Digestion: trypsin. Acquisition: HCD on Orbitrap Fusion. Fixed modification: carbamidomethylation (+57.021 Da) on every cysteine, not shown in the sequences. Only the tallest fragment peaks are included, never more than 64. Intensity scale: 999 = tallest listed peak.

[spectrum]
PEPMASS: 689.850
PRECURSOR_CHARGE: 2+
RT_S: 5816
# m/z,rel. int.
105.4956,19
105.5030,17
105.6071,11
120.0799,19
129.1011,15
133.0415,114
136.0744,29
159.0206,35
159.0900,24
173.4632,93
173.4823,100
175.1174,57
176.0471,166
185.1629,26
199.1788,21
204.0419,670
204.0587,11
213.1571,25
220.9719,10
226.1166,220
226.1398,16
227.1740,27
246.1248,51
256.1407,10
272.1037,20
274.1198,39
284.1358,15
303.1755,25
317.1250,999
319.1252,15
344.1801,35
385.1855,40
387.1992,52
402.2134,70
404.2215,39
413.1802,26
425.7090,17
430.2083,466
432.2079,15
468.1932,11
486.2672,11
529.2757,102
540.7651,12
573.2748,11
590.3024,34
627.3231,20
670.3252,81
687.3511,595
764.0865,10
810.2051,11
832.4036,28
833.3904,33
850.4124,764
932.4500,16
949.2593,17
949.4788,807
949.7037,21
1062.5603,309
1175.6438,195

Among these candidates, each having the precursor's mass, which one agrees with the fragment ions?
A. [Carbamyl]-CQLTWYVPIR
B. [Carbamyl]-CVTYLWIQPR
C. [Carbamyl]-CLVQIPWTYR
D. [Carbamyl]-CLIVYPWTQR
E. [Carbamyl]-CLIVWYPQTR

Option D, [Carbamyl]-CLIVYPWTQR. b and y ions that find a matching peak: 3 for A, 3 for B, 5 for C, 15 for D and 11 for E.

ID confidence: 90%
Peak assignments: {"imm(C(cam))": 133.0415, "imm(Y)": 136.0744, "imm(W)": 159.0900, "y1": 175.1174, "a1": 176.0471, "IV-CO internal": 185.1629, "LI-CO internal": 199.1788, "b1": 204.0419, "IV internal": 213.1571, "LI internal": 227.1740, "PW-CO internal": 256.1407, "PW internal": 284.1358, "y2": 303.1755, "b2": 317.1250, "y5++": 344.1801, "PWT internal": 385.1855, "y3-NH3": 387.1992, "a3": 402.2134, "y3": 404.2215, "y6++": 425.7090, "b3": 430.2083, "b4": 529.2757, "y4-NH3": 573.2748, "y4": 590.3024, "y5-NH3": 670.3252, "y5": 687.3511, "y6-H2O": 832.4036, "y6-NH3": 833.3904, "y6": 850.4124, "y7-NH3": 932.4500, "y7": 949.4788, "y8": 1062.5603, "y9": 1175.6438}